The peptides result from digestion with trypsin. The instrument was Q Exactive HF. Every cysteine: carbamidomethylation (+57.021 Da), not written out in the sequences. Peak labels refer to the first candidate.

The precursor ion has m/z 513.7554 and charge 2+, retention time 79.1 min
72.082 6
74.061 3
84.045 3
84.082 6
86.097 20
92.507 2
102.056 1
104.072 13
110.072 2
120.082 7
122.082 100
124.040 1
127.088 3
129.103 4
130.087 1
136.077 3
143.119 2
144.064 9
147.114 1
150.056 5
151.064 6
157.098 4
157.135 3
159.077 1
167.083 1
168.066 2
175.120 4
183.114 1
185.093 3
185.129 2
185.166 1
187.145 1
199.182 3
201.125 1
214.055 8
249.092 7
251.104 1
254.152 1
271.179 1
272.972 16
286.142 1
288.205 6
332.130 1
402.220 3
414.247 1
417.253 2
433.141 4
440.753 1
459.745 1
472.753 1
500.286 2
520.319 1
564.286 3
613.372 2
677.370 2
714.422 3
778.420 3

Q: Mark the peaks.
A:
mz,ion
175.120,y1
288.205,y2
417.253,y3
564.286,y4
677.370,y5
778.420,y6
249.092,b2
271.179,y2-NH3
500.286,y4-CH4SO
613.372,y5-CH4SO
714.422,y6-CH4SO
185.093,b2-CH4SO
286.142,b3-CH4SO
332.130,b3-H2O
74.061,a1
84.045,E-H2O immonium
86.097,L/I immonium
102.056,E immonium

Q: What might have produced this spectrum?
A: TM(ox)TLM(ox)EIR (99%)